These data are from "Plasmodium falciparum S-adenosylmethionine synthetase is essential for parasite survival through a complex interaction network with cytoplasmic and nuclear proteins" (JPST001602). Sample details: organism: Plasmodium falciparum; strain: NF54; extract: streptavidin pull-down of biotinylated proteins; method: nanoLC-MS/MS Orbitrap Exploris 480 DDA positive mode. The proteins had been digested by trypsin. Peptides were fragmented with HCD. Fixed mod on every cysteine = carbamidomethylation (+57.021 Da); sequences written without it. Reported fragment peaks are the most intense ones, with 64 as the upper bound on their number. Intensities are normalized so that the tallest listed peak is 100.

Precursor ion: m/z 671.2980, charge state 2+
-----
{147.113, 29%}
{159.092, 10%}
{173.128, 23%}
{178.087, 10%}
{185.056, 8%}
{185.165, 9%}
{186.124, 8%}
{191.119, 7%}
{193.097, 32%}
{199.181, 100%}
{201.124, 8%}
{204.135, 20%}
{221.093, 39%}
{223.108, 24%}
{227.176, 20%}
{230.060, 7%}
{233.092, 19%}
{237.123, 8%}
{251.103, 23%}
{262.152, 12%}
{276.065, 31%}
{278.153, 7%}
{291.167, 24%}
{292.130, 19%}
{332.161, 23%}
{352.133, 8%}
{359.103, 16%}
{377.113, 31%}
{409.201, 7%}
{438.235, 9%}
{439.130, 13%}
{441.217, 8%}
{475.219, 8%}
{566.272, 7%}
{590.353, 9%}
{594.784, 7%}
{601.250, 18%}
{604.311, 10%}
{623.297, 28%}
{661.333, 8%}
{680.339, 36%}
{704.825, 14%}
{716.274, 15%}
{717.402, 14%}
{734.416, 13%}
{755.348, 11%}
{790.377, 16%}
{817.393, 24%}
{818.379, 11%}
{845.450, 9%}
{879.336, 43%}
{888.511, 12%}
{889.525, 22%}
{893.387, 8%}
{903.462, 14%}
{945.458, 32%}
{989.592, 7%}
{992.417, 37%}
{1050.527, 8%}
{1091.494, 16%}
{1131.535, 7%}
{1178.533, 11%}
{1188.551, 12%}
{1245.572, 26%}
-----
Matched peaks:
- 879.34: y(6)
- 992.42: y(7)
- 147.11: y(1)
- 223.11: a(2)
- 251.10: b(2)
- 332.16: b(3)-H2O
- 233.09: b(2)-H2O
- 601.25: y(4)
- 1091.49: y(8)
- 716.27: y(5)
- 439.13: internal YDC
- 1178.53: y(9)
- 441.22: y(3)
- 278.15: y(2)
Ranked matches:
1. YSVLYDCYMK: 0.99
Mods: only the fixed ones; Calculated monoisotopic mass: 1340.5781 Da; Mass error: +2.5 ppm; Matched intensity: 25%; Bonds covered: 9 of 9; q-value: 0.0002; Order taken from the database: none
Looks chimeric with: IICDTYGGWGAHGGGAFSGK (3+), giving y(2) 204.14, b(2) 227.18, y(3) 291.17, y(4) 438.24, y(8) 680.34, y(9) 817.39, y(11) 945.46, y(12) 1131.54, y(13) 1188.55, y(14) 1245.57